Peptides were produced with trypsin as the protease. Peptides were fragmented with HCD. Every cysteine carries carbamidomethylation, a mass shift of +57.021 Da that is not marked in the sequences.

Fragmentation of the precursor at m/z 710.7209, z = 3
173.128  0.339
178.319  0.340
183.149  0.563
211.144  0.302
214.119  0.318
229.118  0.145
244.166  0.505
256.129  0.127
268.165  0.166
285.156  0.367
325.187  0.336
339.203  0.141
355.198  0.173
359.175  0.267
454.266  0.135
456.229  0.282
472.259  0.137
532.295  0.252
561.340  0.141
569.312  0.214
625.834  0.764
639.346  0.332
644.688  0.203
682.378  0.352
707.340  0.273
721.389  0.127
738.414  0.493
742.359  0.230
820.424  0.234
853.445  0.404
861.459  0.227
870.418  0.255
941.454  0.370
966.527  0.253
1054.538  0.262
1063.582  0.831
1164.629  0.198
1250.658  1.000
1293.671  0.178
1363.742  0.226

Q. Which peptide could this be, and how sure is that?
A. VNAVSPAVVETPIYEGFIPK (secure)

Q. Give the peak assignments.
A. 214.119 is b2, 244.166 is y2, 256.129 is int. SPA, 268.165 is int. PAV, 285.156 is b3, 355.198 is int. AVSP, 532.295 is y9²⁺, 561.340 is y5, 639.346 is b7, 707.340 is int. PIYEGF, 721.389 is b8-NH3, 738.414 is b8, 853.445 is y7, 966.527 is b10, 1063.582 is y9, 1164.629 is b12, 1293.671 is y11